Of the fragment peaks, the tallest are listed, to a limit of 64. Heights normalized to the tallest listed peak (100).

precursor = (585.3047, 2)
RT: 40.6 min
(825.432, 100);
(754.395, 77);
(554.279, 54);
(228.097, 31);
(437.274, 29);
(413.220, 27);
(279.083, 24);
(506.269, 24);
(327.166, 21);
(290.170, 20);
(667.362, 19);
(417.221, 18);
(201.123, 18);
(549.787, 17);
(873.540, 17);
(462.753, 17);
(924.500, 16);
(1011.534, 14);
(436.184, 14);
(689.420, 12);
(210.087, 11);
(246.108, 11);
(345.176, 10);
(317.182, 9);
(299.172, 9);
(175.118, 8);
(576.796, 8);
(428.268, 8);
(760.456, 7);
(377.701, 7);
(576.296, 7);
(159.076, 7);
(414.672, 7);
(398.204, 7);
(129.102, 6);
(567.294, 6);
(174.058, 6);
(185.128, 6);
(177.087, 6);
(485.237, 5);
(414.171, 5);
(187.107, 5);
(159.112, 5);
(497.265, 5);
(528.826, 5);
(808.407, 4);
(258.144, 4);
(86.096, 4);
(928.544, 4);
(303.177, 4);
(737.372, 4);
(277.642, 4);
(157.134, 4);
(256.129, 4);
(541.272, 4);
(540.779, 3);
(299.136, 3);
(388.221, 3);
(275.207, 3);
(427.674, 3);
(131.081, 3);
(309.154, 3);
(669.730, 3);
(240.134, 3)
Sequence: ASSVASIHNQR
Assignment confidence: 99%
Modifications: none
Formula: C47H80N18O17
Monoisotopic mass: 1168.5949 Da
Precursor mass error: -0.0 ppm
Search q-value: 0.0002
Order not shown by the fragments: none
What each peak is: 86.096 -> Imm-L/I | 131.081 -> a2 | 159.076 -> b2 | 159.112 -> internal-SV-CO | 175.118 -> y1 | 187.107 -> internal-SV | 201.123 -> internal-SI | 228.097 -> b3-H2O | 240.134 -> internal-SVA-H2O | 246.108 -> b3 | 258.144 -> internal-SVA | 303.177 -> y2 | 317.182 -> a4 | 327.166 -> b4-H2O | 345.176 -> b4 | 377.701 -> y6^2 | 398.204 -> b5-H2O | 413.220 -> y7^2 | 417.221 -> y3 | 462.753 -> y8^2 | 485.237 -> b6-H2O | 497.265 -> y9-H2O^2 | 506.269 -> y9^2 | 540.779 -> y10-H2O^2 | 541.272 -> y10-NH3^2 | 549.787 -> y10^2 | 554.279 -> y4 | 576.296 -> precursor-H2O^2 | 576.796 -> precursor-NH3^2 | 667.362 -> y5 | 737.372 -> y6-NH3 | 754.395 -> y6 | 808.407 -> y7-NH3 | 825.432 -> y7 | 924.500 -> y8 | 1011.534 -> y9

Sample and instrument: Yeast (Saccharomyces cerevisiae) strains expressing HA-tagged Tom40 or a Tom40-18 variant were compared with a pdr5-deletion strain carrying the empty p426-ADH vector, four replicates each. The design likely probes proteins associated with the mitochondrial outer membrane translocase Tom40. Sample details: organism: Saccharomyces cerevisiae. Digestion enzyme: trypsin. The spectra were recorded with HCD fragmentation.